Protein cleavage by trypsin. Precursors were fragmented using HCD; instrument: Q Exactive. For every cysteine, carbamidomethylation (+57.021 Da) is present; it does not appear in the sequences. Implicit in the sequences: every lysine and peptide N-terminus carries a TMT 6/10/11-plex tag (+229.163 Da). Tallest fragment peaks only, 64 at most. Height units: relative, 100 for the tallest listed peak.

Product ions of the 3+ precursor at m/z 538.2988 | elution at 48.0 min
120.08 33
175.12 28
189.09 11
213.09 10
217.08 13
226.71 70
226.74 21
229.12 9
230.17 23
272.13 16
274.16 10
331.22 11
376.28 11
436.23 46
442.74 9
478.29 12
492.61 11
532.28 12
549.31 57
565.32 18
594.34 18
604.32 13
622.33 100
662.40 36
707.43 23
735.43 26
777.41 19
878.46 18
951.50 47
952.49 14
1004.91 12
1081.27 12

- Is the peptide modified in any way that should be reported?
  No modifications to list.

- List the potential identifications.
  {"TFSGLTDLLFNR": 0.99}

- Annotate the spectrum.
  b4 622.33 | y4 549.31 | b7 951.50 | y3 436.23 | y5 662.40 | F immonium 120.08 | y1 175.12 | b5 735.43 | a5 707.43 | whole tag 230.17 | y6 777.41 | b3 565.32 | y7 878.46 | a4 594.34 | y2-17 272.13 | int TD 217.08 | b4-18 604.32 | precursor-18^3 532.28 | b2 478.29 | int TD-28 189.09 | b1 331.22 | int DL 229.12

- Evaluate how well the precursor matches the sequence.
  The error is -4.8 ppm relative to the theoretical m/z of 538.3014.